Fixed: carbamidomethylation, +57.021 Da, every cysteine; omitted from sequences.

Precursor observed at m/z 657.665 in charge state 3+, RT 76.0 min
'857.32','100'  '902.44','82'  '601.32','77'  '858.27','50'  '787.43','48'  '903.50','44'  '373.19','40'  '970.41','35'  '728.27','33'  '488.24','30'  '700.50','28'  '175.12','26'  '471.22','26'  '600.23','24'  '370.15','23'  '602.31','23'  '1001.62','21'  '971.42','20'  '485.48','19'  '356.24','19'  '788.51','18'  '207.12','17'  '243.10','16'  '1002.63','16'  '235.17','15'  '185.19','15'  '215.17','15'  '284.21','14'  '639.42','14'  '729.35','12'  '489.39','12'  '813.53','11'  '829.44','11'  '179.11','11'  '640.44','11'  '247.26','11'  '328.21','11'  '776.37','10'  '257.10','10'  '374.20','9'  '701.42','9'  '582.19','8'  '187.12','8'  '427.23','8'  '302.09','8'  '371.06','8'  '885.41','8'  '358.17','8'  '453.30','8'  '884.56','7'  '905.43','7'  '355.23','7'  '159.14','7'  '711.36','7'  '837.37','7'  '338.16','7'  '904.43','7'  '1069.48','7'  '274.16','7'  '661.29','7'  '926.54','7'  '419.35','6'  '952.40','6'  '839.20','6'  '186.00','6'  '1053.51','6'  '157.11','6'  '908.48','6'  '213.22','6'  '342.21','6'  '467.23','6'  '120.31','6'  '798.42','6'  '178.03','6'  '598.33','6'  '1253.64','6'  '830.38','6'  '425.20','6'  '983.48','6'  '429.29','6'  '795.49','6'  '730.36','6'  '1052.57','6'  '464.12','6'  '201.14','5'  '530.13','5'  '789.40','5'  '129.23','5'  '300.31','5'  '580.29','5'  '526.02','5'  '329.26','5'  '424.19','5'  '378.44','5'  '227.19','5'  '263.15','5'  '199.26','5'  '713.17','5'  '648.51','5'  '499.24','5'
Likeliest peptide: QPSGDSGLAAETSAISQVPR
Assignment confidence: fairly confident
Explained intensity: 25%
Bond coverage: 9 of 19
Protein match: Isoform 2 of B-cell CLL/lymphoma 7 protein family member A (BCL7A, Q4VC05-2)
Residues: 171-190
Taxon: Homo sapiens
Neutral mass: 1969.973 Da
What each peak is: 857.32: y8, 601.32: b13++, 858.27: y8 isotope, 700.50: y14++, 175.12: y1, 370.15: b4, 243.10: b5++, 813.53: b9, 371.06: b4 isotope, 884.56: b10, 467.23: b5-H2O, 499.24: y4

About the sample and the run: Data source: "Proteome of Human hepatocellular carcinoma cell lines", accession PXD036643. Material from Homo sapiens was analysed. Conditions of this sample: run type: fraction series; strain: HCCLM3; material: cultured cells; health: hepatocellular carcinoma; medium: DMEM with 10% fetal bovine serum; extract: whole-cell lysate tryptic peptides, high-pH reversed-phase fractionated; fraction: 4. The sample was digested using trypsin. Setup: Q Exactive HF, HCD. Fragment tolerance: 0.5 m/z.